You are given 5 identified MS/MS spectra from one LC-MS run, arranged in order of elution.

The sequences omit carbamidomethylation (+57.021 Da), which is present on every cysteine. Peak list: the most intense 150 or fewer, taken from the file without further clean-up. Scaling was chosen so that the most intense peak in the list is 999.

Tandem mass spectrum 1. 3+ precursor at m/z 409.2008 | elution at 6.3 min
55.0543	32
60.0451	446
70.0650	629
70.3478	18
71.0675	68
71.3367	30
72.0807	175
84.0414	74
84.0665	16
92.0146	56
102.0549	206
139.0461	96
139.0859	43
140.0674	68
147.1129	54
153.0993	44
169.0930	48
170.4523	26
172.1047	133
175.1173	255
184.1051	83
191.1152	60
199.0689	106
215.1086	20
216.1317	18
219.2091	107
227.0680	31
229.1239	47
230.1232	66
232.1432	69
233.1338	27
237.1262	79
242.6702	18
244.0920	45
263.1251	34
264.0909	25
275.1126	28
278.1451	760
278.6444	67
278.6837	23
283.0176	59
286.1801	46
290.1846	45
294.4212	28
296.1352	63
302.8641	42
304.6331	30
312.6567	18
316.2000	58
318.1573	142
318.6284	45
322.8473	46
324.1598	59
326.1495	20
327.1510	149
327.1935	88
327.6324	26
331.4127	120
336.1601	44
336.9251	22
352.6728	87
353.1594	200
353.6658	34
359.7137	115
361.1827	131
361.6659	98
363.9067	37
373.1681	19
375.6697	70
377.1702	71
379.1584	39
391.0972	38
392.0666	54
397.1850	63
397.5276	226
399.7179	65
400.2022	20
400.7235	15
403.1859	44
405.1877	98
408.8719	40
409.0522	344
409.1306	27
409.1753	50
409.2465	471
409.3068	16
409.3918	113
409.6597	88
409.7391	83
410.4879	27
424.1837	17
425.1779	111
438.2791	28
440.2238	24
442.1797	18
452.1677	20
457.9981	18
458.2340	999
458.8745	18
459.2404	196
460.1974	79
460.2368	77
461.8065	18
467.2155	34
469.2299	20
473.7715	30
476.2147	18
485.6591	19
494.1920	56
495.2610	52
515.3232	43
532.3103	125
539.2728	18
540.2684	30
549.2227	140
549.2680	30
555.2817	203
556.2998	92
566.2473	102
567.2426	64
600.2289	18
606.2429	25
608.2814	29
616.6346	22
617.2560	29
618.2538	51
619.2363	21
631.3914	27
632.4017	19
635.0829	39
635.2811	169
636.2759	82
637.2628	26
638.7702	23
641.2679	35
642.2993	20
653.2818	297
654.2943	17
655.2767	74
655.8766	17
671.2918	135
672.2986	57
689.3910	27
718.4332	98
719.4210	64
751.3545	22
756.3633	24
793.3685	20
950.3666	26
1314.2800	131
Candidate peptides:
1. EDKPNSPPEGR | almost certain, 98%
Precursor error: +5.8 ppm
Share of listed intensity explained: 41%
Order not fixed by the main ion series: E1-K3, N5-S6
Fragment annotation:
- y4, 458.2340
- y5++, 278.1451
- imm. P, 70.0650
- imm. S, 60.0451
- b6-H2O, 653.2818
- y1, 175.1173
- a1, 102.0549
- y5, 555.2817
- y4 13C, 459.2404
- b6-H2O++, 327.1510
- b6, 671.2918
- y3, 361.1827
- b5-H2O, 566.2473
- b7-H2O++, 375.6697
- y2, 232.1432
- imm. P 13C, 71.0675
- y5++ 13C, 278.6444
- b5-NH3, 567.2426
- b6 13C, 672.2986
- b6++, 336.1601
- p-H2O+++, 403.1859
- b2-H2O, 227.0680
- y10-NH3++, 540.2684
- b6-NH3++, 327.6324
- y7, 756.3633
- y4-H2O, 440.2238
- y2-NH3, 215.1086
- b3, 373.1681
- y6-H2O++, 312.6567

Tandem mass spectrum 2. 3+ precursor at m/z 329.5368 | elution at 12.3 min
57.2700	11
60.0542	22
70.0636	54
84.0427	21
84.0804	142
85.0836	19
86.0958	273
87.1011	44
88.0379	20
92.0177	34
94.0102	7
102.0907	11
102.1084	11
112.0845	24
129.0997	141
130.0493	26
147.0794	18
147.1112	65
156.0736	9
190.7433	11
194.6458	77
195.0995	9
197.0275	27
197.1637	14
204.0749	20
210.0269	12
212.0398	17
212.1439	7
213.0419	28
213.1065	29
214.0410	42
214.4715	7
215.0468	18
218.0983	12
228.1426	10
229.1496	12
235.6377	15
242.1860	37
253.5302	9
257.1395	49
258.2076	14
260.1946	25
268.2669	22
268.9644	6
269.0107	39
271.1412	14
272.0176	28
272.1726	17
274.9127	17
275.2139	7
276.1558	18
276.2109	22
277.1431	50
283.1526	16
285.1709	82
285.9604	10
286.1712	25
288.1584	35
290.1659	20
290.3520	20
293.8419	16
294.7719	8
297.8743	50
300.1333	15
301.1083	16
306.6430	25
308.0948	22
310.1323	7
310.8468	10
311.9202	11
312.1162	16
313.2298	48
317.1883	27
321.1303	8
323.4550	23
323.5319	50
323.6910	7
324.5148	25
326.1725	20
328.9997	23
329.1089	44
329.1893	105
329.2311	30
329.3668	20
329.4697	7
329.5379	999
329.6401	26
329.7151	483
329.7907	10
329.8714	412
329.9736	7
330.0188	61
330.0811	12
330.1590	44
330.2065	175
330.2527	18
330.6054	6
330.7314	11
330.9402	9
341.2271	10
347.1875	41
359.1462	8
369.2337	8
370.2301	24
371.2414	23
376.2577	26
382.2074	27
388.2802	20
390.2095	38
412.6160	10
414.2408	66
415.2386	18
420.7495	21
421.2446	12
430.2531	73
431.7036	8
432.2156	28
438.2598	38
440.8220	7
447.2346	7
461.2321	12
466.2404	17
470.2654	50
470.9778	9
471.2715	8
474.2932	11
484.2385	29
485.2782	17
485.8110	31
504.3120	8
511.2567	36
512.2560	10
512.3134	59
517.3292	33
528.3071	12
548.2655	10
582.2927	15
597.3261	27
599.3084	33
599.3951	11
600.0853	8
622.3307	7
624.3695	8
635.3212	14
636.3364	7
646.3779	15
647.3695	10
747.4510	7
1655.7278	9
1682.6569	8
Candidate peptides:
1. ARLEELKK | highly likely, 85%
Precursor error: -3.5 ppm
Share of listed intensity explained: 19%
Order not fixed by the main ion series: A1-R2, L6-K7
Fragment annotation:
- imm. L/I, 86.0958
- imm. K-NH3, 84.0804
- y1-H2O, 129.0997
- y3++, 194.6458
- y1, 147.1112
- b4, 470.2654
- p-H2O+++, 323.5319
- a3, 313.2298
- y4, 517.3292
- b5, 599.3084
- imm. R-NH3, 112.0845
- b7++, 420.7495
- imm. E-H2O, 84.0427
- y3, 388.2802
- imm. K-NH3 13C, 85.0836
- y5, 646.3779
- b5-NH3, 582.2927
- b4++, 235.6377
- b3, 341.2271
- b2, 228.1426
- b4 13C, 471.2715
- y5++, 323.6910

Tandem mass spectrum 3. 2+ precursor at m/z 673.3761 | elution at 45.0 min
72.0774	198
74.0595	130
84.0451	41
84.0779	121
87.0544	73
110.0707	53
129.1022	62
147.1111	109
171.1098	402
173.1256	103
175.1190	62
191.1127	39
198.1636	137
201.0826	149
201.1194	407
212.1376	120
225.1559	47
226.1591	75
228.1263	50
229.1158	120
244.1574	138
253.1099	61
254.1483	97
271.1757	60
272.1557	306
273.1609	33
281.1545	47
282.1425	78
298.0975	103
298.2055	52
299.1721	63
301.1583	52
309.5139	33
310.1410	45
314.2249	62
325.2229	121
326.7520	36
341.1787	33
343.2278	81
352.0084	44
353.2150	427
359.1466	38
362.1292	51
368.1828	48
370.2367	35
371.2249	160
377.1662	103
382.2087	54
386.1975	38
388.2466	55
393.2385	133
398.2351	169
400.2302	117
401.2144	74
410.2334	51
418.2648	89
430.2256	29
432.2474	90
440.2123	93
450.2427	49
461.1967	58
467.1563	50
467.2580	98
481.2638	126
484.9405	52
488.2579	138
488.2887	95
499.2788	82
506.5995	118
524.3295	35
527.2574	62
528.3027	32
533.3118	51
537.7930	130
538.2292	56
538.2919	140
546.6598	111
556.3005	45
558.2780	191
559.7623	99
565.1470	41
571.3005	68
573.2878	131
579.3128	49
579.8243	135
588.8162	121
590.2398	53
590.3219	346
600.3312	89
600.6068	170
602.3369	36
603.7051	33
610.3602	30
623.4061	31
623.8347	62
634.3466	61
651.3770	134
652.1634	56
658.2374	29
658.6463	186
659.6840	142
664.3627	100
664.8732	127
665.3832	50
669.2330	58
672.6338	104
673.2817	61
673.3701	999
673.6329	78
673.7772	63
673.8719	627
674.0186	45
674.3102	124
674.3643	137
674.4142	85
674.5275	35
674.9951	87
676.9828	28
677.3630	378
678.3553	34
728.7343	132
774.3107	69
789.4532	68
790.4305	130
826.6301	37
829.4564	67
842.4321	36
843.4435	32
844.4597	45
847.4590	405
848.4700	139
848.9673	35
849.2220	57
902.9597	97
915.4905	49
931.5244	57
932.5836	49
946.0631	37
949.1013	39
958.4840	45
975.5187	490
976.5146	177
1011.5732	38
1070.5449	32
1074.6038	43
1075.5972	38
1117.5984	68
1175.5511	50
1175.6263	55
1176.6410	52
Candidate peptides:
1. VATVQGLSGTGSLR | almost certain, 99%
Precursor error: +1.1 ppm
Share of listed intensity explained: 48%
Order not fixed by the main ion series: G11-L13
Fragment annotation:
- p++, 673.3701
- p++ 13C, 673.8719
- y10, 975.5187
- b4-H2O, 353.2150
- y9, 847.4590
- b2, 171.1098
- y7, 677.3630
- y6, 590.3219
- b3, 272.1557
- imm. V, 72.0774
- y10 13C, 976.5146
- internal VQGL, 398.2351
- b4, 371.2249
- b6-H2O, 538.2919
- y9 13C, 848.4700
- y10++, 488.2579
- b7-H2O, 651.3770
- y6-NH3, 573.2878
- y11++, 537.7930
- y8, 790.4305
- imm. T, 74.0595
- p-NH3++, 664.8732
- b5-H2O, 481.2638
- p-H2O++, 664.3627
- b3-H2O, 254.1483
- y4, 432.2474
- b5, 499.2788
- a4, 343.2278
- y9-H2O, 829.4564
- y13++, 623.8347
- y1, 175.1190
- y2-NH3, 271.1757
- y12, 1175.6263
- y5, 533.3118
- y12-H2O++, 579.3128
- b6, 556.3005
- y10-NH3, 958.4840
- internal TVQG, 386.1975
- b3 13C, 273.1609

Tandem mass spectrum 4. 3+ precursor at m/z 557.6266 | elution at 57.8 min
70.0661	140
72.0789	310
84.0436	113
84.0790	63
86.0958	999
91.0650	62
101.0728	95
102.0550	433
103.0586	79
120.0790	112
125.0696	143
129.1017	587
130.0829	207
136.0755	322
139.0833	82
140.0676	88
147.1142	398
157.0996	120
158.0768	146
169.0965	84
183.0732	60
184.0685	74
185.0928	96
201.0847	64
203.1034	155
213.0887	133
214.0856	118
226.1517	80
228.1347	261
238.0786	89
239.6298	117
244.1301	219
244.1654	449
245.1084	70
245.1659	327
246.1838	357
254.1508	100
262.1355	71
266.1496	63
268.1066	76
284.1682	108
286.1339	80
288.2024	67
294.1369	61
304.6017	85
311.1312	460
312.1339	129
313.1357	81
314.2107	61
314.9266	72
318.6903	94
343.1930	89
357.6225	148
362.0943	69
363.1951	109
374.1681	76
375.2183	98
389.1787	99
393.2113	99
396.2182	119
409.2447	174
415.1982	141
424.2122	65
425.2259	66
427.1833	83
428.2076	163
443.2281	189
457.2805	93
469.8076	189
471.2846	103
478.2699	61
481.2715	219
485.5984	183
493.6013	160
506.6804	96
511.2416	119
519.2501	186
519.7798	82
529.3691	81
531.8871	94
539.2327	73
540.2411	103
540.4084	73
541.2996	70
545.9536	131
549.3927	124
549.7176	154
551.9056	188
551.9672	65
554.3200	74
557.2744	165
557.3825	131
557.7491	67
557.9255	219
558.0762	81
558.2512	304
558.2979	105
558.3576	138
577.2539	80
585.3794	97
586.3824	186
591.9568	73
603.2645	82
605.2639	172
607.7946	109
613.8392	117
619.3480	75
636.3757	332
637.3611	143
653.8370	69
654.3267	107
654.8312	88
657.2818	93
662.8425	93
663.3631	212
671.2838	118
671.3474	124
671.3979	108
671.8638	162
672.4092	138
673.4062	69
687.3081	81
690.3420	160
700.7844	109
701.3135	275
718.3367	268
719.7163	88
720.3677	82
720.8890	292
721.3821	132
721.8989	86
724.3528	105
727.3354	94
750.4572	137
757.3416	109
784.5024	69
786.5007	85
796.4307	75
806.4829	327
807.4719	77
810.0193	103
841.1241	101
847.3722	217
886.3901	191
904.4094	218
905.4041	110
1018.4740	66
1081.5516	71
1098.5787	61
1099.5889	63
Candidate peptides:
1. ETVDKYEGLNLYVK | almost certain, 99%
Precursor error: +1.0 ppm
Share of listed intensity explained: 31%
Order not fixed by the main ion series: E1-T2, Y6-E7, G8-L9, N10-L11
Fragment annotation:
- imm. L/I, 86.0958
- y1-H2O, 129.1017
- a1, 102.0550
- y1, 147.1142
- y2, 246.1838
- y5, 636.3757
- y7, 806.4829
- imm. Y, 136.0755
- imm. V, 72.0789
- y12++, 720.8890
- b6-H2O, 718.3367
- b8-H2O, 904.4094
- b7-H2O, 847.3722
- y3, 409.2447
- a2, 203.1034
- b2-H2O, 213.0887
- y11++, 671.3474
- y10++, 613.8392
- imm. E-H2O, 84.0436
- y5++, 318.6903
- y11-NH3++, 662.8425
- b4-H2O, 427.1833
- a1 13C, 103.0586
- y5-NH3, 619.3480
- y9-NH3, 1081.5516
- b9-NH3, 1018.4740
- y9 13C, 1099.5889
- y9, 1098.5787

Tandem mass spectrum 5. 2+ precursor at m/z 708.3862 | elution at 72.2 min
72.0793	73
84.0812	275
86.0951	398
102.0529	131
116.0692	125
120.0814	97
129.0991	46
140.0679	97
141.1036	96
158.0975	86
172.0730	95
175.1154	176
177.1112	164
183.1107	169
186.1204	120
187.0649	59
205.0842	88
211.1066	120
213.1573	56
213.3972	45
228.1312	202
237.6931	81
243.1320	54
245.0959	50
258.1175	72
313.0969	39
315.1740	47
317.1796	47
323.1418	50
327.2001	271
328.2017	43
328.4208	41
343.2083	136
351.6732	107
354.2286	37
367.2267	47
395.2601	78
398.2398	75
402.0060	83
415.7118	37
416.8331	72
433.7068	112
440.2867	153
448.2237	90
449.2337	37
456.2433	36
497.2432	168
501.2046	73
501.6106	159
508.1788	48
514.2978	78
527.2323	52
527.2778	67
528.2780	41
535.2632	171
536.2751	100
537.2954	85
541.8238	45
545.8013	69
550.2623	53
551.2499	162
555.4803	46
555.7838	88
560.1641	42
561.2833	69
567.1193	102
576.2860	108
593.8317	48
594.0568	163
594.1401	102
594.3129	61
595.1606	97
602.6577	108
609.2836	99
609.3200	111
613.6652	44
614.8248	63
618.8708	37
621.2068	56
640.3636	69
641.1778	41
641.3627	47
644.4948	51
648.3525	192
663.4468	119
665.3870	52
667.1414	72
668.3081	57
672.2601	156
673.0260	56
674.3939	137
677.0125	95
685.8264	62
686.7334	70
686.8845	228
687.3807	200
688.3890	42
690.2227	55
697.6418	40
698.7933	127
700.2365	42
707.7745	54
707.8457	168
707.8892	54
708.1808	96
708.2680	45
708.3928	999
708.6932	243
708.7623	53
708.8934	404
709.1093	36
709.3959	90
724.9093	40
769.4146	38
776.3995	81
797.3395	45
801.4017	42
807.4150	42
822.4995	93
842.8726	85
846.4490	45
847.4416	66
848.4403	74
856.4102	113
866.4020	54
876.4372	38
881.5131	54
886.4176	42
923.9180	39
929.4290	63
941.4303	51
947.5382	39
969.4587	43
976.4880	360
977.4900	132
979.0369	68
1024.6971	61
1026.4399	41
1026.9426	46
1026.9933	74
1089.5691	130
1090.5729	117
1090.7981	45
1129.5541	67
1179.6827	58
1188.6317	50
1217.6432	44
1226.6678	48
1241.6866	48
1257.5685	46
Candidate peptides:
1. INVLEAQISCLR | almost certain, 99%
Precursor error: -1.7 ppm
Share of listed intensity explained: 22%
Order not fixed by the main ion series: I1-N2, C10-L11
Fragment annotation:
- imm. L/I, 86.0951
- y8, 976.4880
- b3, 327.2001
- b2, 228.1312
- y5, 648.3525
- y1, 175.1154
- y4, 535.2632
- b4, 440.2867
- y8 13C, 977.4900
- y9, 1089.5691
- b2-NH3, 211.1066
- y9 13C, 1090.5729
- y9-H2O++, 536.2751
- y3, 448.2237
- y6, 776.3995
- imm. V, 72.0793
- b6, 640.3636
- y7, 847.4416
- b8, 881.5131
- y10, 1188.6317
- b6 13C, 641.3627
- b3 13C, 328.2017
- y7-NH3++, 415.7118
- internal NVLE, 456.2433

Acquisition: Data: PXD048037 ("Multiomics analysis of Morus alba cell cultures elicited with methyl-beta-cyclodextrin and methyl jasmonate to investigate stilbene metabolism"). Taxon: Morus alba. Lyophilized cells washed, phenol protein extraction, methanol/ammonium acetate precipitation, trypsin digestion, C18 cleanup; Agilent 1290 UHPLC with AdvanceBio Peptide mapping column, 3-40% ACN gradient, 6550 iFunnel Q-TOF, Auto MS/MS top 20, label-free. The sample: material: suspension culture cells; extract: total protein, phenol extraction, tryptic digest. The protease here was trypsin. Acquisition: CID on 6550 iFunnel Q-TOF LC/MS.